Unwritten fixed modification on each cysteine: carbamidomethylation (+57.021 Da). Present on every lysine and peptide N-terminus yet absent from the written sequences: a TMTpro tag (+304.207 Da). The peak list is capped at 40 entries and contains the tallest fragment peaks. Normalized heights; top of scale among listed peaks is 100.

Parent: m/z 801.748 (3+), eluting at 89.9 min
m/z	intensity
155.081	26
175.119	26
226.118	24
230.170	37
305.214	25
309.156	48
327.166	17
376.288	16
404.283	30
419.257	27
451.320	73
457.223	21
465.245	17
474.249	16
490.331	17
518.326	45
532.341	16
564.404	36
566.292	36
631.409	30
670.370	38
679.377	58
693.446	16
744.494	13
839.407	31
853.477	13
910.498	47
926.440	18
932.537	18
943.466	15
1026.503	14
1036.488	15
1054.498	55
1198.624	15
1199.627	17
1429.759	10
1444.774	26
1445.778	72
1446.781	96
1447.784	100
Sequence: CTLCSQPGATIGCEIK [0.99]
PTMs: only the fixed ones; Chemical formula: C88[13C]14H173N23[15N]4O32S3; Backbone bonds with an ion: 11 of 15; Residues whose order the peaks leave open: P7-I11
Marked peaks:
155.081	26	?
175.119	26	?
226.118	24	PGA internal
230.170	37	?
305.214	25	whole tag
309.156	48	?
327.166	17	PGAT internal
376.288	16	?
404.283	30	?
419.257	27	?
451.320	73	y1
457.223	21	?
465.245	17	b1
474.249	16	?
490.331	17	?
518.326	45	?
532.341	16	?
564.404	36	y2
566.292	36	b2
631.409	30	?
670.370	38	?
679.377	58	b3
693.446	16	y3
744.494	13	?
839.407	31	b4
853.477	13	y4
910.498	47	y5
926.440	18	b5
932.537	18	?
943.466	15	?
1026.503	14	a6
1036.488	15	b6-H2O
1054.498	55	b6
1198.624	15	?
1199.627	17	?
1429.759	10	?
1444.774	26	?
1445.778	72	?
1446.781	96	?
1447.784	100	?
Likely interfering peptide: VQLTGEPVPMAR (2+, m/z 801.45): 175.119 (y1), 474.249 (y4), 532.341 (b2), 670.370 (y6), 932.537 (b6), 1198.624 (y11)

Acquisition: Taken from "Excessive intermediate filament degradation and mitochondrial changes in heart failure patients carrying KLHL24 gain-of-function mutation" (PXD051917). The origin of the sample is Homo sapiens. Digestion protease: trypsin. These are HCD spectra acquired on Orbitrap Exploris 480.